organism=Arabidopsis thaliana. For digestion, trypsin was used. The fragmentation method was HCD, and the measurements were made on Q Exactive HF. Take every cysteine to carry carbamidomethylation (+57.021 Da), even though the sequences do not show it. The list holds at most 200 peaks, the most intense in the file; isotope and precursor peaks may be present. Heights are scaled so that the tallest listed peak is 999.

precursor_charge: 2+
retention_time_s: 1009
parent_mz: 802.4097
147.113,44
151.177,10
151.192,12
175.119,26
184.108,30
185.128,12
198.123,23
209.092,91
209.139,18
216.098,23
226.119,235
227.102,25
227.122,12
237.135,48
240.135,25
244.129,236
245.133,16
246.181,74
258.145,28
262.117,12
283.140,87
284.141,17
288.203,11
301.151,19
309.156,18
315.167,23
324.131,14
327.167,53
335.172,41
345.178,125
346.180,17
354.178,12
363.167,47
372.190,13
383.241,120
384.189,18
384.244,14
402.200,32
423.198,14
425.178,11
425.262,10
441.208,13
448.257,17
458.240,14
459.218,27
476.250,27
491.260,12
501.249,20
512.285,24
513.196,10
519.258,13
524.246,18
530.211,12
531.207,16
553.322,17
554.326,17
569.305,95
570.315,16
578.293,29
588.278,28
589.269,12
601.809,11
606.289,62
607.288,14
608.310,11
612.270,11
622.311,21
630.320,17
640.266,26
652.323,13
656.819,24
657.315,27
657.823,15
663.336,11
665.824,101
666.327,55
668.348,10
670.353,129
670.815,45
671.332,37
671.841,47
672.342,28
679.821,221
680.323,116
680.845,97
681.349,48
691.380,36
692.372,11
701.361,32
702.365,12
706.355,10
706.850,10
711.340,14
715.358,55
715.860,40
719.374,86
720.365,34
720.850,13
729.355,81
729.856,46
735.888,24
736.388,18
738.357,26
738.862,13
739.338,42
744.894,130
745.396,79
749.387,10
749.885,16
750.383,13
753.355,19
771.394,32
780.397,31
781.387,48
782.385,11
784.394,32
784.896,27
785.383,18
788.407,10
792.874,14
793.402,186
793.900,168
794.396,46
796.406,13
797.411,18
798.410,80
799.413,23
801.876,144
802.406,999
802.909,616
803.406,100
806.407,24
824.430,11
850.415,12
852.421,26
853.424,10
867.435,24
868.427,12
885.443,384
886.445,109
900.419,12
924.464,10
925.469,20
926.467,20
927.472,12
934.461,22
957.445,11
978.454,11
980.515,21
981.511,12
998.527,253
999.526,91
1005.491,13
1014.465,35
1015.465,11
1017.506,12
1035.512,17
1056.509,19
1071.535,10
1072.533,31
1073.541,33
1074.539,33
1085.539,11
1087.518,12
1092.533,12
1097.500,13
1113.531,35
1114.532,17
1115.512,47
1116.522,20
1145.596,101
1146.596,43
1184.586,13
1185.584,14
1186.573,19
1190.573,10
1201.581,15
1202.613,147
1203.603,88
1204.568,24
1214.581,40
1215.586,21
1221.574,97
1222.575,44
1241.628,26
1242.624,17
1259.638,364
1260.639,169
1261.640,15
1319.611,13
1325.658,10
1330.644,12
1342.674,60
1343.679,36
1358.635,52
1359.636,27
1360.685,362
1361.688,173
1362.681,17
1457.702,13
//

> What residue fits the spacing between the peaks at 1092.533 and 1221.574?
A difference of 129.041 is observed; it matches glutamate (E), residue mass 129.043.

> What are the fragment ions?
147.113 [y1], 246.181 [y2], 383.241 [y3], 512.285 [y4], 569.305 [y5], 670.353 [y6], 798.410 [y7], 885.443 [y8], 998.527 [y9], 1145.596 [y10], 1202.613 [y11], 601.809 [y11 2+], 1259.638 [y12], 630.320 [y12 2+], 1360.685 [y13], 680.845 [y13 2+], 744.894 [y14 2+], 244.129 [b2], 345.178 [b3], 402.200 [b4], 459.218 [b5], 606.289 [b6], 719.374 [b7], 806.407 [b8], 934.461 [b9], 1035.512 [b10], 1092.533 [b11], 1221.574 [b12], 1358.635 [b13], 679.821 [b13 2+], 1457.702 [b14], 729.355 [b14 2+], 780.397 [y7-H2O], 781.387 [y7-NH3], 867.435 [y8-H2O], 980.515 [y9-H2O], 1185.584 [y11-NH3], 1241.628 [y12-H2O], 1342.674 [y13-H2O], 671.841 [y13-H2O 2+], 735.888 [y14-H2O 2+], 226.119 [b2-H2O], 227.102 [b2-NH3], 327.167 [b3-H2O], 384.189 [b4-H2O], 441.208 [b5-H2O], 588.278 [b6-H2O], 701.361 [b7-H2O], 1017.506 [b10-H2O], 670.815 [b13-H2O 2+], 578.293 [a6], 691.380 [a7], 1330.644 [a13], 793.402 [precursor-H2O 2+], 802.406 [precursor 2+], 209.139 [int(HV-CO)], 216.098 [int(SQ)], 237.135 [int(HV)], 262.117 [int(GGF)], 324.131 [int(GEH)], 363.167 [int(TGGF)], 423.198 [int(GEHV)], 425.178 [int(TGEH)], 476.250 [int(FLSQ)], 227.122 [b2-H2O iso1], 245.133 [b2 iso1], 346.180 [b3 iso1], 384.244 [y3 iso1], 607.288 [b6 iso1], 672.342 [y13-H2O 2+ iso1], 680.323 [b13 2+ iso1], 681.349 [y13 2+ iso1], 702.365 [b7-H2O iso1], 729.856 [b14 2+ iso1], 736.388 [y14-H2O 2+ iso1], 745.396 [y14 2+ iso1], 782.385 [y7-NH3 iso1], 793.900 [precursor-H2O 2+ iso1], 794.396 [precursor-H2O 2+ iso2], 799.413 [y7 iso1], 802.909 [precursor 2+ iso1], 803.406 [precursor 2+ iso2], 886.445 [y8 iso1], 981.511 [y9-H2O iso1], 999.526 [y9 iso1], 1146.596 [y10 iso1], 1222.575 [b12 iso1], 1242.624 [y12-H2O iso1], 1260.639 [y12 iso1], 1261.640 [y12 iso2], 1343.679 [y13-H2O iso1], 1359.636 [b13 iso1], 1361.688 [y13 iso1], 1362.681 [y13 iso2]

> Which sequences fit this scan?
DKTGGFLSQTGEHVK
Reliability: confident, 99%
Competing matches: none

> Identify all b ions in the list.
b2, b3, b4, b5, b6, b7, b8, b9, b10, b11, b12, b13 and b14.

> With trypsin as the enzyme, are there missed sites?
1, after K2.

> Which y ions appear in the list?
y1, y2, y3, y4, y5, y6, y7, y8, y9, y10, y11, y12, y13 and y14.

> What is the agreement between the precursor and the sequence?
The mass error is +2.9 ppm, as the calculated m/z is 802.4074.